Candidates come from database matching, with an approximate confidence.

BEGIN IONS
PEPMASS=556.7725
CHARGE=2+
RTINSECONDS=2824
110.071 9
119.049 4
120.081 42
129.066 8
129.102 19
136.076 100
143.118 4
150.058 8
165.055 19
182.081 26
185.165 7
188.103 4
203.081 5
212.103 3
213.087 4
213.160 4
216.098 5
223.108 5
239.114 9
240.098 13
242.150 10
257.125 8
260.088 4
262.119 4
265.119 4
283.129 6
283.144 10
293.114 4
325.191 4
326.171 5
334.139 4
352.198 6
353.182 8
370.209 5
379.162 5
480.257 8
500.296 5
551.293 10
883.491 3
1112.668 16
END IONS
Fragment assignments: y1 +Y at 182.08 | y2 +T at 283.13 | b2 +QQ at 257.13 | b3 +L at 370.21 | y2-H2O at 265.12 | y3-H2O at 379.16 | b2-H2O at 239.11 | b2-NH3 at 240.10 | b3-H2O at 352.20 | b3-NH3 at 353.18 | b4-H2O at 480.26 | b5-H2O at 551.29 | int(NT-CO) at 188.10 | int(NT) at 216.10 | int(QL) at 242.15 | int(FN) at 262.12 | immonium F at 120.08 | immonium Y at 136.08
Sequence: QQLQAFNTY (99%)
Modified residues: none
Chemical formula: C50H73N13O16
Precursor error: +0.6 ppm
Explained intensity: 64%
Backbone bonds with an ion: 4 of 8

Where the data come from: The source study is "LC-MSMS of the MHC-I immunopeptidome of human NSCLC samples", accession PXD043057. Taxon: Homo sapiens. The sample: material: lung tumor tissue; clinical group: non-small cell lung carcinoma; extract: MHC class I immunoprecipitation (W6/32), eluted peptides. Sample preparation did not include digestion with a protease. Run on orbitrap.